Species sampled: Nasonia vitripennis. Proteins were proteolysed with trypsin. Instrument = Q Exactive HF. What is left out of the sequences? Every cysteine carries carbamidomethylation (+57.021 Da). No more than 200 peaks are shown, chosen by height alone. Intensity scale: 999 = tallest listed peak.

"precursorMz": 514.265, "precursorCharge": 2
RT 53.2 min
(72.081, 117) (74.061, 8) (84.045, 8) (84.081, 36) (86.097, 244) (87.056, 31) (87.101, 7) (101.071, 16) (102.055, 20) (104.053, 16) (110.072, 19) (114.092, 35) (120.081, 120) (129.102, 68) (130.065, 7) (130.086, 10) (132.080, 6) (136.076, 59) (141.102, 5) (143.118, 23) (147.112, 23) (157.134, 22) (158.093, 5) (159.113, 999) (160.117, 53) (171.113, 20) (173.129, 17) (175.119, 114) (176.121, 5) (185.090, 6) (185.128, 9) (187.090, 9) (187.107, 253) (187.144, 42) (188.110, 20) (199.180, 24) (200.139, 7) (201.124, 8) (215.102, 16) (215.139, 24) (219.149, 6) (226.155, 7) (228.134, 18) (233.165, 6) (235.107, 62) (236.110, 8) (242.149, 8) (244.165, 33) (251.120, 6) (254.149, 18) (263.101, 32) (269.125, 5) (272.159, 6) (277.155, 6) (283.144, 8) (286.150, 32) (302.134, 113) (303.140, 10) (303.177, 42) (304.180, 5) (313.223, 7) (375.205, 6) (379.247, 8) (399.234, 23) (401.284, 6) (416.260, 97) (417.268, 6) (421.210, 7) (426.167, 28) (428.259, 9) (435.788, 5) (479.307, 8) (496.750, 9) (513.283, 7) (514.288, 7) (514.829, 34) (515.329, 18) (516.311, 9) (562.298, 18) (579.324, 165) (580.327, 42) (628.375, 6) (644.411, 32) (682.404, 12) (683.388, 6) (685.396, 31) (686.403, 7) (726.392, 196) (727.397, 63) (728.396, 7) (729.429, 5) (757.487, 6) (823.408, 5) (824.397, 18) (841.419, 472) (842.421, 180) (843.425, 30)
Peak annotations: 175.119: y1 +R, 303.177: y2 +Q, 416.260: y3 +L, 579.324: y4 +Y, 726.392: y5 +F, 841.419: y6 +D, 421.210: y6 2+, 187.107: b2 +SV, 302.134: b3 +D, 158.093: y1-NH3, 286.150: y2-NH3, 399.234: y3-NH3, 562.298: y4-NH3, 823.408: y6-H2O, 824.397: y6-NH3, 159.113: a2, 215.102: int VD, 235.107: int DF-CO, 242.149: int LQ, 263.101: int DF, 277.155: int YL, 426.167: int DFY, 72.081: imm(V), 84.045: imm(Q-NH3), 86.097: imm(L/I), 101.071: imm(Q), 120.081: imm(F), 136.076: imm(Y), 87.101: imm(L/I) iso1, 160.117: a2 iso1, 176.121: y1 iso1, 188.110: b2 iso1, 236.110: int DF-CO iso1, 303.140: b3 iso1, 304.180: y2 iso1, 417.268: y3 iso1, 580.327: y4 iso1, 727.397: y5 iso1, 728.396: y5 iso2, 842.421: y6 iso1, 843.425: y6 iso2
Potential peptides:
  SVDFYLQR, 99%
Modified residues: none | Calculated monoisotopic mass: 1026.5134 Da | Explained intensity: 81% | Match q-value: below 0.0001 | Source protein: Uncharacterized protein (A0A7M7PWV4) | Location: 335-342 | Species: Nasonia vitripennis | Precursor neutral mass: 1026.515 Da | Stretches of unproven order: S1-V2
Probably co-isolated: ASLLKDIIR, 2+, precursor 514.83. Ions: 272.159: b3, 401.284: y3, 516.311: y4, 644.411: y5, 757.487: y6